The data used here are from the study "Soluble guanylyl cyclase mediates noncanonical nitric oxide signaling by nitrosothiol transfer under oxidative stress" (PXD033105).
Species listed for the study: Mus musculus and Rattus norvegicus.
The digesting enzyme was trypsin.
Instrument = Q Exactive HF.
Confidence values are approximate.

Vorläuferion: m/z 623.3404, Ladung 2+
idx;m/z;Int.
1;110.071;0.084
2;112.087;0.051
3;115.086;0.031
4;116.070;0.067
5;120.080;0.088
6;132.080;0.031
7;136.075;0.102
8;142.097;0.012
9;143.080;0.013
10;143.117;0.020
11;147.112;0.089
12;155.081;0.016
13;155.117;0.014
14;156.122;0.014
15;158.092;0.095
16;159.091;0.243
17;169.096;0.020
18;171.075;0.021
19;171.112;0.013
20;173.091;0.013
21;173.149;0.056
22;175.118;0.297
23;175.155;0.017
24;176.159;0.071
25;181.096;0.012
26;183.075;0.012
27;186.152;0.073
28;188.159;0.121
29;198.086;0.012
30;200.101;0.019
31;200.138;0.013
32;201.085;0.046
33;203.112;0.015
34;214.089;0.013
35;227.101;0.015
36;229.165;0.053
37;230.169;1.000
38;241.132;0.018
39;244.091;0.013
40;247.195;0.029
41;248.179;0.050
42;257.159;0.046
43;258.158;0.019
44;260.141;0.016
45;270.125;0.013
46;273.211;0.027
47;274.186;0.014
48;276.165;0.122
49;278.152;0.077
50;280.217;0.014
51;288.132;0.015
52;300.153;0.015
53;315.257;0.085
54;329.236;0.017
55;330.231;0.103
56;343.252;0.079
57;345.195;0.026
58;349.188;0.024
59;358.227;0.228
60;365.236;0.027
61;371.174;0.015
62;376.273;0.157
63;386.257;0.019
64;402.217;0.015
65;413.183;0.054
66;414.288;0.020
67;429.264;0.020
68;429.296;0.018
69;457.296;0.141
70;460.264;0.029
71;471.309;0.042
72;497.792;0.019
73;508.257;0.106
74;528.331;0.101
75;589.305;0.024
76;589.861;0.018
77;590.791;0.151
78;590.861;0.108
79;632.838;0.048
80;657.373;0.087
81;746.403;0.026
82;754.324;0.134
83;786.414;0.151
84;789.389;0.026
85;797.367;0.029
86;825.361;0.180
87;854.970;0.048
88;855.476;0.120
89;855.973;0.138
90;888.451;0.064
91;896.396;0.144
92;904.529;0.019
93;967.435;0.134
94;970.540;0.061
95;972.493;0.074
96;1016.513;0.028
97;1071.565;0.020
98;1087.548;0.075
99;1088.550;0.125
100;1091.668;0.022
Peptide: (tmt)-QVAEEWVR
Chance of being right: 99%
PTMs: a TMT 6/10/11-plex tag on the N-terminus
Mass error: -4.3 ppm
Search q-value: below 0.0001
Matched peaks: 112.087: imm(R-NH3), 158.092: y(1)-NH3, 159.091: imm(W), 175.118: y(1), 230.169: tag ion, 257.159: y(2)-NH3, 274.186: y(2), 300.153: int. VAE, 330.231: a(1), 358.227: b(1), 429.296: a(2), 457.296: b(2), 460.264: y(3), 528.331: b(3), 589.305: y(4), 657.373: b(4), 786.414: b(5), 789.389: y(6), 888.451: y(7), 972.493: b(6), 1071.565: b(7)